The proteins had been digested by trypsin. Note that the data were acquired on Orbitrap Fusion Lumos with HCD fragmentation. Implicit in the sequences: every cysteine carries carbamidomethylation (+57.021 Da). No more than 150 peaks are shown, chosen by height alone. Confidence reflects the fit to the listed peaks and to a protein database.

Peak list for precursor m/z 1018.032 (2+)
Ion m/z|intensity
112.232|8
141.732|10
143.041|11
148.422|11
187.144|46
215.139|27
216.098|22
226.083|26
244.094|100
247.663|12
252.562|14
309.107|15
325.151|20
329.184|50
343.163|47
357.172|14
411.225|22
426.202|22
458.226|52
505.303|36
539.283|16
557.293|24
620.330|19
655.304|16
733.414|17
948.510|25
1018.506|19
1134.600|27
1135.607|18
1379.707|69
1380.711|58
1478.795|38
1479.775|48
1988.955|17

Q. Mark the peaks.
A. 505.303 = y5; 620.330 = y6; 733.414 = y7; 948.510 = y9; 1134.600 = y11; 1379.707 = y14; 1478.795 = y15; 215.139 = b2; 329.184 = b3; 458.226 = b4; 557.293 = b5; 539.283 = b5-H2O; 187.144 = a2; 216.098 = internal NT; 226.083 = internal NE-H2O; 244.094 = internal NE; 325.151 = internal NEV-H2O; 343.163 = internal NEV; 1135.607 = y11 M+1; 1380.711 = y14 M+1

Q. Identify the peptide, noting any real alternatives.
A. TINEVVGSTSVNTLDSSIAK - near certain

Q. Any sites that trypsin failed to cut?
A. It has none.

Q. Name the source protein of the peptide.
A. DEAD-box ATP-dependent RNA helicase 21 (RH21, P93008), residues 4 to 23.

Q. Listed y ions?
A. y5, y6, y7, y9, y11, y14 and y15.